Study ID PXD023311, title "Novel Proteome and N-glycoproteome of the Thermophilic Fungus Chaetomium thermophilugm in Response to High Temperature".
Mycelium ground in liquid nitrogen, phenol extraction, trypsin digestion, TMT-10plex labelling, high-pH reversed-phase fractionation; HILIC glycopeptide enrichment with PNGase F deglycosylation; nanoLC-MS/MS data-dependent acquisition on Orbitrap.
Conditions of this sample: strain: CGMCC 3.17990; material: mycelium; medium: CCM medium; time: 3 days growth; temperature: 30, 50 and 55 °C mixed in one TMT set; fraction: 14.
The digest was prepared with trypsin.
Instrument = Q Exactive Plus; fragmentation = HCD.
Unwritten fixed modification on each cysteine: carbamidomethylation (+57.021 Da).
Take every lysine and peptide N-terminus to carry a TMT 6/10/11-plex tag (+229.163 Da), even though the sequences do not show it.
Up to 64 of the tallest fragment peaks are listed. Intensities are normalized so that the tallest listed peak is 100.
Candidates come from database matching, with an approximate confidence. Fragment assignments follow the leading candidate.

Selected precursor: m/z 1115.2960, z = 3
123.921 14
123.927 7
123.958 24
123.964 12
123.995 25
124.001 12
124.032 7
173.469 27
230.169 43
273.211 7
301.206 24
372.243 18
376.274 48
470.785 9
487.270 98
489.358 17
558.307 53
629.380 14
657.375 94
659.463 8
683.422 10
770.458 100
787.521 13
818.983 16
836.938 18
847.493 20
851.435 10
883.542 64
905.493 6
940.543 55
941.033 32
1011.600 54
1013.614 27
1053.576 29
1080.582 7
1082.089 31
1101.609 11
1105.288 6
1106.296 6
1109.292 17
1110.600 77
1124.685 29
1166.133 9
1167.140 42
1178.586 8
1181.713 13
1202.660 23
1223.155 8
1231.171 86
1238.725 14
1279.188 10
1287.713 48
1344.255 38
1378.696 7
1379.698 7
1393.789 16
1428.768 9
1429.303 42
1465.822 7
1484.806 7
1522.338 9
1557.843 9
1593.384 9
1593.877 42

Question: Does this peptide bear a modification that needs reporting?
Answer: Modifications to report: none.

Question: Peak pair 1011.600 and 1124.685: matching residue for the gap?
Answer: With a residue mass of 113.084, leucine or isoleucine (L/I) matches the gap of 113.085.

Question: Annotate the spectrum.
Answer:
ion	m/z
y1+ +K	376.274
y2+ +L	489.358
y4+ +GL	659.463
y5+ +Q	787.521
y7+ +PE	1013.614
y10++ +PVR	683.422
y13++ +PSS	818.983
y14++ +G	847.493
y17++ +PEW	1053.576
y18++ +G	1082.089
y19++ +G	1110.600
y20++ +I	1167.140
y21++ +A	1202.660
y22++ +G	1231.171
y23++ +L	1287.713
y24++ +L	1344.255
y25++ +V	1393.789
y26++ +A	1429.303
y28++ +AD	1522.338
b1+ +A	301.206
b2+ +A	372.243
b3+ +D	487.270
b4+ +A	558.307
b5+ +V	657.375
b6+ +L	770.458
b7+ +L	883.542
b9+ +GA	1011.600
b10+ +I	1124.685
b11+ +G	1181.713
b12+ +G	1238.725
b22++	1166.133
b24++ +PE	1279.188
b28++	1484.806
a1+	273.211
a5+	629.380
precursor-H2O+++	1109.292
cleaved tag	230.169

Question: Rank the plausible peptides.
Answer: AADAVLLGAIGGPEWGPSSPVRPEQGLLK
Match probability: 0.99

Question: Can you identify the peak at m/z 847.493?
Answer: The signal at m/z 847.493 is annotated y14++: the last 14 residues (GPSSPVRPEQGLLK), charge 2+.

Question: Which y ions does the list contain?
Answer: y1, y2, y4, y5, y7, y10, y13, y14, y17, y18, y19, y20, y21, y22, y23, y24, y25, y26 and y28.

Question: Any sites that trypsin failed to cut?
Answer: No, none.